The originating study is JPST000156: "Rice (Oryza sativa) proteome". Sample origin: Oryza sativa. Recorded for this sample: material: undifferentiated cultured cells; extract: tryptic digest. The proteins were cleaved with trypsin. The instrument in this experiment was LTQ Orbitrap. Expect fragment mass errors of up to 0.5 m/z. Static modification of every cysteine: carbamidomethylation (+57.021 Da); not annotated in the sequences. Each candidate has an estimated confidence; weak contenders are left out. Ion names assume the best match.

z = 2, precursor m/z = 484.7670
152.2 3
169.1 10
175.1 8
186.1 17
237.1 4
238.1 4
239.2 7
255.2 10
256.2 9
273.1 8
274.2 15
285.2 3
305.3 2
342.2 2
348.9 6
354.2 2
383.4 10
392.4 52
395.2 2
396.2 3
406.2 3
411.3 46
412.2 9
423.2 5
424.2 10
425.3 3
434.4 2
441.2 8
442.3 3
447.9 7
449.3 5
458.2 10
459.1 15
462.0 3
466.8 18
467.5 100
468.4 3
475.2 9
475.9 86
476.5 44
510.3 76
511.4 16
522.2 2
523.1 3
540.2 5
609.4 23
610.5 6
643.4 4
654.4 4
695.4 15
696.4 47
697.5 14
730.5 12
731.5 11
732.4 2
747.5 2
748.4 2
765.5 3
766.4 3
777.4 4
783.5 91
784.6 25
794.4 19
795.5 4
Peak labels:
175.1 y1 +R
274.2 y2 +V
411.3 y3 +H
510.3 y4 +V
609.4 y5 +V
305.3 y5^2
696.4 y6 +S
783.5 y7 +S
392.4 y7^2
186.1 b2 +GQ
273.1 b3 +S
459.1 b5 +SV
695.4 b7 +VH
794.4 b8 +V
765.5 y7-H2O
383.4 y7-H2O^2
169.1 b2-NH3
255.2 b3-H2O
342.2 b4-H2O
441.2 b5-H2O
540.2 b6-H2O
777.4 b8-NH3
475.9 prec-H2O^2
412.2 y3+i
511.4 y4+i
610.5 y5+i
697.5 y6+i
784.6 y7+i
795.5 b8+i
Match: GQSSVVHVR 99%
PTMs: none | Precursor error: -0.5 ppm | Explained intensity: 67% | Bonds covered: 7 of 8 | Neutral mass: 967.519 Da | Residues the ladder does not order: G1-Q2